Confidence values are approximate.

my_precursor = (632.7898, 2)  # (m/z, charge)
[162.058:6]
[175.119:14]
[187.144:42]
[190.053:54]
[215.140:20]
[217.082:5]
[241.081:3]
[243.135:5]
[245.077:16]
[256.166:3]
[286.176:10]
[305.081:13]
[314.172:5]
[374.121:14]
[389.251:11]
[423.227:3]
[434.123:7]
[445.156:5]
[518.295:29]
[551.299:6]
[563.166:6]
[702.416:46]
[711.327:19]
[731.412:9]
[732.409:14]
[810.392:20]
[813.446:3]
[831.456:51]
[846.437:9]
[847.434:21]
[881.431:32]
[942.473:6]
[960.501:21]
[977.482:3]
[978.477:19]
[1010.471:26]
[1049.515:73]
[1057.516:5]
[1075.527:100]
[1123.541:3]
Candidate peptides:
1) [+42.0106]-M[+15.9949]DEEAIETIR: 0.99
Modified residues: acetylation on the N-terminus and oxidation on M1; Formula: C51H85N13O22S; Calculated mass: 1263.5653 Da; Precursor mass error: -0.2 ppm; Intensity explained: 64%; Cleavages seen: 7 of 9; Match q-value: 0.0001; Protein: Uncharacterized protein LOC113498762 (LOC113498762, A0A7E5W2H5); Protein positions: 1-10; Observed mass: 1263.565 Da
Ions assigned: [(162.058, "a1"), (175.119, "y1"), (187.144, "int(TI-CO)"), (190.053, "b1"), (215.140, "int(TI)"), (217.082, "int(DE-CO)"), (241.081, "b2-CH4SO"), (243.135, "int(IE)"), (245.077, "int(DE)"), (305.081, "b2"), (314.172, "int(EAI)"), (374.121, "int(DEE)"), (389.251, "y3"), (434.123, "b3"), (445.156, "int(DEEA)"), (518.295, "y4"), (563.166, "b4"), (702.416, "y6"), (813.446, "y7-H2O"), (831.456, "y7"), (960.501, "y8"), (1057.516, "y9-H2O"), (1075.527, "y9")]

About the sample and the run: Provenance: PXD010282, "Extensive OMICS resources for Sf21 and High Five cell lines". The study's record names Spodoptera frugiperda and Trichoplusia ni. Recorded for this sample: strain: High Five; material: cells; extract: tryptic peptides, high pH reversed-phase prefractionated; method: MaxQuant Andromeda peak list, HCD FTMS. Enzyme used for proteolysis: trypsin. Fragment m/z values are singly charged equivalents where a charge could be assigned, and as recorded otherwise.